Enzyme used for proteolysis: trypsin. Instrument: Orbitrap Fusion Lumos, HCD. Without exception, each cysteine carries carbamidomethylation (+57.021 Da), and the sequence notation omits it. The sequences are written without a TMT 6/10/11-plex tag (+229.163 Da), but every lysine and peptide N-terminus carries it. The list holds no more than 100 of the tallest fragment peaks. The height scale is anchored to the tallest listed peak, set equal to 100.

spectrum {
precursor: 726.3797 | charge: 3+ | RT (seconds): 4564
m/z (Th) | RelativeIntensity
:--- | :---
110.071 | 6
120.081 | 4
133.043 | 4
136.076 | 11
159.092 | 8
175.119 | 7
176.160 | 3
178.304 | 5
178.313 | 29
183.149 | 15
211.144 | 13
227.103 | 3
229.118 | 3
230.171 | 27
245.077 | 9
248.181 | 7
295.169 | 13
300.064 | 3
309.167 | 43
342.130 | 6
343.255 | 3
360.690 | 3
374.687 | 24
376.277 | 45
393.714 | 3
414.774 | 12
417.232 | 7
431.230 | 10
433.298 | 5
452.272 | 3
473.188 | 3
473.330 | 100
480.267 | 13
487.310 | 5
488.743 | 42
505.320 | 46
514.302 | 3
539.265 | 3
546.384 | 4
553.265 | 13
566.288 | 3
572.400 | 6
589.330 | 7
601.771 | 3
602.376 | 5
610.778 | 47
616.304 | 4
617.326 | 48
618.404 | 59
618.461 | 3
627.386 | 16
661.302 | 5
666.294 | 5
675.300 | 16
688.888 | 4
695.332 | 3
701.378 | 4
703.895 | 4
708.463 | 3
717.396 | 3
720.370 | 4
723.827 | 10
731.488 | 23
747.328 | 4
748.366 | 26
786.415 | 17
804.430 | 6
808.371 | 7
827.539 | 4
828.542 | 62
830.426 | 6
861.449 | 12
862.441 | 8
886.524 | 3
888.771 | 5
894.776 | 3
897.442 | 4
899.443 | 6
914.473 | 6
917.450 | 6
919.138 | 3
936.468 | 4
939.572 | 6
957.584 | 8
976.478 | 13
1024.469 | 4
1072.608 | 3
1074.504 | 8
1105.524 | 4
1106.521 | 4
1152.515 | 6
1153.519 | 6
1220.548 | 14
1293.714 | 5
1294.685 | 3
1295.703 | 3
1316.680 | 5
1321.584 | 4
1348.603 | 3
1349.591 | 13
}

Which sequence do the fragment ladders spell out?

The precursor has m/z 726.3797 and charge 3+, which gives a neutral mass of 2176.117 Da.

From a start of water plus a proton (19.018), the y ions read from the C-terminal end:
y1 376.277: +357.259 = K(+229.16)
y2 505.320: +129.043 = E
y3 618.404: +113.084 = L/I
y4 731.488: +113.084 = L/I
y5 828.542: +97.054 = P
y6 957.584: +129.042 = E
y7 1072.608: +115.024 = D
y9 1316.680: +244.072 = a gap that fits D + E, or M(+15.99) + P (order open)
What is left from the last y ion to MH+: 860.44 = a gap, not read here

Reading from the N-terminal end, the b series starts at a proton (1.007):
b2 480.267: +479.260 = a gap that fits S + Y, after taking off the terminal +229.16 (order open)
b3 617.326: +137.059 = H
b4 748.366: +131.040 = M
b5 861.449: +113.083 = L/I
b6 976.478: +115.029 = D
b7 1105.524: +129.046 = E
b8 1220.548: +115.024 = D
b9 1349.591: +129.043 = E

From these steps alone: [gap 479.260]HMLDEDEPLLEK. Mass does not tell L from I, so L stands for either.

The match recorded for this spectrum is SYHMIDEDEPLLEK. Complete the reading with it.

[TMT6plex]-SY accounts for the 479.260 gap (calc. 479.258).
Whole peptide: calculated 2176.113 Da, measured 2176.117.

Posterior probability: 0.99
Fragment ions:
  376.277 y1
  505.320 y2
  618.404 y3
  731.488 y4
  828.542 y5
  414.774 y5++
  957.584 y6
  1072.608 y7
  1316.680 y9
  480.267 b2
  617.326 b3
  309.167 b3++
  748.366 b4
  374.687 b4++
  861.449 b5
  431.230 b5++
  976.478 b6
  488.743 b6++
  1105.524 b7
  553.265 b7++
  1220.548 b8
  610.778 b8++
  1349.591 b9
  675.300 b9++
  723.827 b10++
  487.310 y2-H2O
  939.572 y6-H2O
  601.771 b8-H2O++
  666.294 b9-H2O++
  452.272 a2
  589.330 a3
  720.370 p-H2O+++
  183.149 int PL-CO
  211.144 int PL
  227.103 int EP
  229.118 int ID
  245.077 int DE
  342.130 int DEP
  473.188 int IDED
  110.071 Imm-H
  136.076 Imm-Y
  230.171 intact tag
  1106.521 b7 isotope